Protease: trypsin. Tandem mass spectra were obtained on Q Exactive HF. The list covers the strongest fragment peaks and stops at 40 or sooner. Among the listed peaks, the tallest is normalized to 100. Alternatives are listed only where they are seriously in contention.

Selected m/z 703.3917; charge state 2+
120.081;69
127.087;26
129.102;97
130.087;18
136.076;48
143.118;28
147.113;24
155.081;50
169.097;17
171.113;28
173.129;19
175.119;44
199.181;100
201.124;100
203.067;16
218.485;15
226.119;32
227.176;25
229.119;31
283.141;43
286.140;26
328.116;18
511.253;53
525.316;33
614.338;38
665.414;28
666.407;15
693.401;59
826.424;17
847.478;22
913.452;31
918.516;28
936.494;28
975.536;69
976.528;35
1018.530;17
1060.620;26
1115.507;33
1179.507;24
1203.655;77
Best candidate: GPLTRPAPGAGIDIA
Probability: 99%
Runners-up: nothing close
Modified residues: none | Elemental formula: C62H104N18O19 | Theoretical neutral mass: 1404.7725 Da | Matched intensity: 36% | Termini: one end was not made by the enzyme | Residues whose order the peaks leave open: G1-P2, L3-R5, P6-A7, P8-G9, I12-D13, I14-A15
What each peak is:
1203.655 b13
975.536 b11
693.401 b7
511.253 int PGAGID
155.081 b2
283.141 int PGAG
525.316 b5
226.119 int APG
665.414 a7
918.516 b10
127.087 a2
286.140 int GID
847.478 b9